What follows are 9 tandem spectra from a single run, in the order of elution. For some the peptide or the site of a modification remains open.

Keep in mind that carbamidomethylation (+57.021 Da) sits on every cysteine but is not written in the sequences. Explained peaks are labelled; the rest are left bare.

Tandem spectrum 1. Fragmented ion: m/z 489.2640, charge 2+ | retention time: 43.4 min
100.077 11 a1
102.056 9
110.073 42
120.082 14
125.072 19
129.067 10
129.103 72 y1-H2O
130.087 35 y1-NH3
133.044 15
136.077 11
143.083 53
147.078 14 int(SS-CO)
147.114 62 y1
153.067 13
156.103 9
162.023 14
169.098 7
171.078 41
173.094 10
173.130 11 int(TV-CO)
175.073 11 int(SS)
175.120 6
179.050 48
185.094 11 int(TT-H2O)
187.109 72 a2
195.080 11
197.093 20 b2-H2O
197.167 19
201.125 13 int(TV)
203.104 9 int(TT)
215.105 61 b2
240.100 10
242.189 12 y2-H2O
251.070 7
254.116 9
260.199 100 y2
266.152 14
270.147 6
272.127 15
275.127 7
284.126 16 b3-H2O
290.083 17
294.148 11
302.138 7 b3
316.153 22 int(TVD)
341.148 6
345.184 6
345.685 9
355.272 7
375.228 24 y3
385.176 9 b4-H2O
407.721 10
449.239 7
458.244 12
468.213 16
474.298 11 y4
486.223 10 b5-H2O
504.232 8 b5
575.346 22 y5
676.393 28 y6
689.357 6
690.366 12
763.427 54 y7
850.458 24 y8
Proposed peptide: (+26)-TSSTTVDLK
P(correct): 0.90
Observed mass: 976.513 Da

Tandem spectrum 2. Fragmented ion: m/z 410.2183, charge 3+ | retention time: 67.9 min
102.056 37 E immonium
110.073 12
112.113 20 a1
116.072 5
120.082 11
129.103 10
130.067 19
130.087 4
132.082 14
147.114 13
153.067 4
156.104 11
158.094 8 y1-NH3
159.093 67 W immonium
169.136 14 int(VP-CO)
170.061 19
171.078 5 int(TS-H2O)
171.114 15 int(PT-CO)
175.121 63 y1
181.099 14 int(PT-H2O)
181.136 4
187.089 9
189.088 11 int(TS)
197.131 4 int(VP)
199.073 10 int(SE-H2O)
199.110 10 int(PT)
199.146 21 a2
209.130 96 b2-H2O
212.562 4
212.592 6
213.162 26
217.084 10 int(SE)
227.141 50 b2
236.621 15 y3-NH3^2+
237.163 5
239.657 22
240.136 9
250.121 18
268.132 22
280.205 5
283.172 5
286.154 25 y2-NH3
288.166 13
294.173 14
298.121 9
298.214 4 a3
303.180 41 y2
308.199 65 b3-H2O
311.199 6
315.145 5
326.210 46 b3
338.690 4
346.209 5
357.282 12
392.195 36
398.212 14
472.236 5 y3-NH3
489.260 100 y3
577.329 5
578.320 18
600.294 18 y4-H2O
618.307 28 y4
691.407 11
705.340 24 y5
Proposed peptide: (+26)-LSVPTSEWQR
P(correct): 0.90
Observed mass: 1227.633 Da

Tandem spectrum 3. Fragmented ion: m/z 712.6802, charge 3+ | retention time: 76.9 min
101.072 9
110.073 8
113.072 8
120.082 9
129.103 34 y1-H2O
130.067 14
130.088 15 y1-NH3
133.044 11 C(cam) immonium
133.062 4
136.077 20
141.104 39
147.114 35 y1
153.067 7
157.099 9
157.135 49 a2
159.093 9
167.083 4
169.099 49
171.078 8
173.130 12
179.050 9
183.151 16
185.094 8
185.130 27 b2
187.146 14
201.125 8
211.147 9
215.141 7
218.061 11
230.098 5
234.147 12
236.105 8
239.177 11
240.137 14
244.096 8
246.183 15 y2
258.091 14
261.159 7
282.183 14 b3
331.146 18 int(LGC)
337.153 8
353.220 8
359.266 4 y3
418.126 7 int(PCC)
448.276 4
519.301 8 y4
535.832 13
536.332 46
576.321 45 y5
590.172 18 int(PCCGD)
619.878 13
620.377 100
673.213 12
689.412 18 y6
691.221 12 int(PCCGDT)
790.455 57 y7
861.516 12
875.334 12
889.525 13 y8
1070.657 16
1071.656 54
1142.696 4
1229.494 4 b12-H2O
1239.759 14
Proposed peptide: LAPCCGDTPSSTVTLGCLVK
P(correct): 0.99
Observed mass: 2135.019 Da

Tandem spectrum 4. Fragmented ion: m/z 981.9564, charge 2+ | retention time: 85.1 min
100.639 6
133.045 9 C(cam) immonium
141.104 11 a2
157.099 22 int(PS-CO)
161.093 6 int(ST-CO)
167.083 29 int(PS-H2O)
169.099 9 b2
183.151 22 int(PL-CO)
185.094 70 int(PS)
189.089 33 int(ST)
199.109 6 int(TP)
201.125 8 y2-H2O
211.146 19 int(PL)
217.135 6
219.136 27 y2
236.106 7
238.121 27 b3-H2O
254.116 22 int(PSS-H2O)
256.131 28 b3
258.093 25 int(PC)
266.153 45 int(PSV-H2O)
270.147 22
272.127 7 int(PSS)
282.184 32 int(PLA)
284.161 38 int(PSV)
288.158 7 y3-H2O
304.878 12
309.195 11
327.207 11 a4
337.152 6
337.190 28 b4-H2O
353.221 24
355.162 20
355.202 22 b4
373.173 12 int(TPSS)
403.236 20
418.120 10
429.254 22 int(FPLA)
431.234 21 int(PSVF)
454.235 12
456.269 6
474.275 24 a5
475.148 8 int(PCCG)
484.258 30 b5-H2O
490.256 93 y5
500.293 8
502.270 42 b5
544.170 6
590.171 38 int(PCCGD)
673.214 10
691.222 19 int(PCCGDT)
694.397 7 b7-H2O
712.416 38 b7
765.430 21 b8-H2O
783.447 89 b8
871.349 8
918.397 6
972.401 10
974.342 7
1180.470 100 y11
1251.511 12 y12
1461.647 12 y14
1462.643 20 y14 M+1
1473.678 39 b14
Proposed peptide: APSVFPLAPCCGDTPSSTV
P(correct): 0.90
Observed mass: 1961.898 Da

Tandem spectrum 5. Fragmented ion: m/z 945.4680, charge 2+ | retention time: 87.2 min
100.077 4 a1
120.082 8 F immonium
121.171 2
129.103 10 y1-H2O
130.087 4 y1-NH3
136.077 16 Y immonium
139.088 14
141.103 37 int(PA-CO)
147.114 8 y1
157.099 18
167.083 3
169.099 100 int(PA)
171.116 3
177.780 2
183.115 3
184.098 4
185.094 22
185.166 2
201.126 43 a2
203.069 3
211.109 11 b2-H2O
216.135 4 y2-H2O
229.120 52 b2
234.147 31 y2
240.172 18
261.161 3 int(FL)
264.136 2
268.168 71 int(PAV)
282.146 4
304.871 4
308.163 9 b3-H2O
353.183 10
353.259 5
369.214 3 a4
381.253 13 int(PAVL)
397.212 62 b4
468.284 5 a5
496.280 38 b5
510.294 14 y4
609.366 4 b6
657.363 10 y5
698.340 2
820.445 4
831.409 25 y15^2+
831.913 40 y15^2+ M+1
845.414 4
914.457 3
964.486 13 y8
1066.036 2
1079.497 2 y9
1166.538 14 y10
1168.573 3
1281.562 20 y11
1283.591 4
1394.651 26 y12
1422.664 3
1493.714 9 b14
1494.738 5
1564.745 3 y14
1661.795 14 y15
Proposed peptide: (+26)-TTPAVLDSDGSYFLYSK
P(correct): 0.85
Observed mass: 1888.921 Da

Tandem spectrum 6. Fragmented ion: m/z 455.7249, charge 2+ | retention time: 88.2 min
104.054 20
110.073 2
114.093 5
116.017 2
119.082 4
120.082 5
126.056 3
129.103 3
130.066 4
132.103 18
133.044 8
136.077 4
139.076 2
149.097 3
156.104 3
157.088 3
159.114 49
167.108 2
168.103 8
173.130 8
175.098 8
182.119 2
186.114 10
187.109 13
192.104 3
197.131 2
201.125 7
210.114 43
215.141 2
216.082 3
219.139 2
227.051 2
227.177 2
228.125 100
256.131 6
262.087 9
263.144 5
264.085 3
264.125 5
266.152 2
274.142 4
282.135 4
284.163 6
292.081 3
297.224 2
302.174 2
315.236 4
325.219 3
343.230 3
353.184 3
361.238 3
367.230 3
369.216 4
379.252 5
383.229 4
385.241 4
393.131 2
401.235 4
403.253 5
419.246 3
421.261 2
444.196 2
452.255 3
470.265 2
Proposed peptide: unassigned
Observed mass: 909.435 Da

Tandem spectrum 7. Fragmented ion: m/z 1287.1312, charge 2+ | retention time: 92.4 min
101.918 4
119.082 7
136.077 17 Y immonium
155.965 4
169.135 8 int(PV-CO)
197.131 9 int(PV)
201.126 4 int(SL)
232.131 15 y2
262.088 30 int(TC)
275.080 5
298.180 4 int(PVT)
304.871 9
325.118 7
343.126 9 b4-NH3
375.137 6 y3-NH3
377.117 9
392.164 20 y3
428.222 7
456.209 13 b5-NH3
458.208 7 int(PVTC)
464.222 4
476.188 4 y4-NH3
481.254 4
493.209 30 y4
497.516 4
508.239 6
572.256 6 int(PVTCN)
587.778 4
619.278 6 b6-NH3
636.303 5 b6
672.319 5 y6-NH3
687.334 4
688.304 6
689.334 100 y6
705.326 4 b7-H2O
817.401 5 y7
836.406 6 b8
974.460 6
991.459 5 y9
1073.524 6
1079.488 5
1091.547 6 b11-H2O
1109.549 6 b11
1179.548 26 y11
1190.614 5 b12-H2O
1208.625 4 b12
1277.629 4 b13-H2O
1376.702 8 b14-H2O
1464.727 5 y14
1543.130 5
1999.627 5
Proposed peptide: QSSGLYSLSSVVSVTSSSQPVTCNV
P(correct): 0.90
Observed mass: 2572.248 Da

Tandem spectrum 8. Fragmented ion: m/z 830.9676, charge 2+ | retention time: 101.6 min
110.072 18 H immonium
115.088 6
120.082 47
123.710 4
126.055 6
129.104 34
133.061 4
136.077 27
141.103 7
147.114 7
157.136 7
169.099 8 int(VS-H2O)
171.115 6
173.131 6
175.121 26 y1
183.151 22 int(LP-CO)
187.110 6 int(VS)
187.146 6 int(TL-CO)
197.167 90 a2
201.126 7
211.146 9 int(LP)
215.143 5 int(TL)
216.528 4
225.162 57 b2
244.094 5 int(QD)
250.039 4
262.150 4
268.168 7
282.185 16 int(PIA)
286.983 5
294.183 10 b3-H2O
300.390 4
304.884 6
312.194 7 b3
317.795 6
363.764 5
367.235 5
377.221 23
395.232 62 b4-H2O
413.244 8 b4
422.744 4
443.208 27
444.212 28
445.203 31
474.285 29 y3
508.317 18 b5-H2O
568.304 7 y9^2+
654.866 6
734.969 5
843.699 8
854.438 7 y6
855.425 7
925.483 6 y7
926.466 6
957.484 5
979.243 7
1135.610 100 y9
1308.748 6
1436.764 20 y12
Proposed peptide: (+26)-VVSTLPIAHQDWLR
P(correct): 0.80
Observed mass: 1659.921 Da

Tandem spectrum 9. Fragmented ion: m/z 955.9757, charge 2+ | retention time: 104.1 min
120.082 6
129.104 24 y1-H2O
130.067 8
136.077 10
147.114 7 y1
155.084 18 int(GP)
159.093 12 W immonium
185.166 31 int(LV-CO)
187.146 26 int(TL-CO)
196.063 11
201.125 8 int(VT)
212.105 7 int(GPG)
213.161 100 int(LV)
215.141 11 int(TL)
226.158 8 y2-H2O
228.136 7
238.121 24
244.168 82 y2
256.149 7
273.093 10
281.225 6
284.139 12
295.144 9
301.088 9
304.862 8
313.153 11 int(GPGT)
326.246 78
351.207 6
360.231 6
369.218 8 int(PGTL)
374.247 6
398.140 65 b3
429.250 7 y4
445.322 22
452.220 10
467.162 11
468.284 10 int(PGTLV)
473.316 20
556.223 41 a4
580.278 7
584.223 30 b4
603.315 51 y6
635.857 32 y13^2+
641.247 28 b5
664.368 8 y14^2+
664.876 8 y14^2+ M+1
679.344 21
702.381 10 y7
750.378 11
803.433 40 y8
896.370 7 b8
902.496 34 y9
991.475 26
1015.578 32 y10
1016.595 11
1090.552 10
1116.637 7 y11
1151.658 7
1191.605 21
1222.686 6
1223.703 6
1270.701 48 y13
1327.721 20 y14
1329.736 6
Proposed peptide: M(ox)DLWGPGTLVTVSSGQPK with a sodium ion in place of a proton (+21.982 Da) (unlocalised)
P(correct): 0.90
Observed mass: 1909.937 Da

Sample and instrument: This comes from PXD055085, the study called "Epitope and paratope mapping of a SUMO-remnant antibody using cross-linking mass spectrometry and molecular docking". The sample was prepared from Oryctolagus sp. 'Rabbit_OD'. Antibody denatured in SDC/TCEP, alkylated with chloroacetamide, digested with various proteases (trypsin, chymotrypsin, LysC, GluC, AspN, others); antibody-peptide complexes cross-linked with DSS, DSSO or TBDSPP; nanoLC-MS/MS on Orbitrap instruments, some with FAIMS. Sample details: material: purified SUMO-remnant antibody; treatment: cross-linked with NQTGG peptide (DSS). Cleaved with trypsin.